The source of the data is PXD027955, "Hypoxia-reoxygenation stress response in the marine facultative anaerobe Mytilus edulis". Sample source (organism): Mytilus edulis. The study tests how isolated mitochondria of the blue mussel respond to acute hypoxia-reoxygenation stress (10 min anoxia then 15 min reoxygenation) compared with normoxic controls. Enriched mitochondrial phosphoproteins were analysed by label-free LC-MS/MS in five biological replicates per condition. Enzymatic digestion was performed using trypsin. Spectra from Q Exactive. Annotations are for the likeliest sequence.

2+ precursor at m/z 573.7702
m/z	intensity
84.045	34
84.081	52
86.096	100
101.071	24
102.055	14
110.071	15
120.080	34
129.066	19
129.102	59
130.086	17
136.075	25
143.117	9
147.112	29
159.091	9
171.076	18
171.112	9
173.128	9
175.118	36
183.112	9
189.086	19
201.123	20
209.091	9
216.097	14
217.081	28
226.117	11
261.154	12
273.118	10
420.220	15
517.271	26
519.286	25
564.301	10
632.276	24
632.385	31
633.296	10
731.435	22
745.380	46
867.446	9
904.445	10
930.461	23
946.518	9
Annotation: y1 +R = 175.12; y4 +NID = 517.27; y6 +LD = 745.38; y8 +GQ = 930.46; b2 +TD = 217.08; y2-NH3 = 273.12; a2 = 189.09; imm. Q-NH3 = 84.05; imm. L/I = 86.10; imm. Q = 101.07
Best candidate: TDGQLDNIDR - 90%
Monoisotopic mass: 1145.5313 Da
Error: -4.7 ppm
Bonds covered: 4 of 9
Protein: CHMP6 (MEDL_42026, A0A8S3TJC3)
Protein positions: 82-91
Species: Mytilus edulis
Precursor neutral mass: 1145.526 Da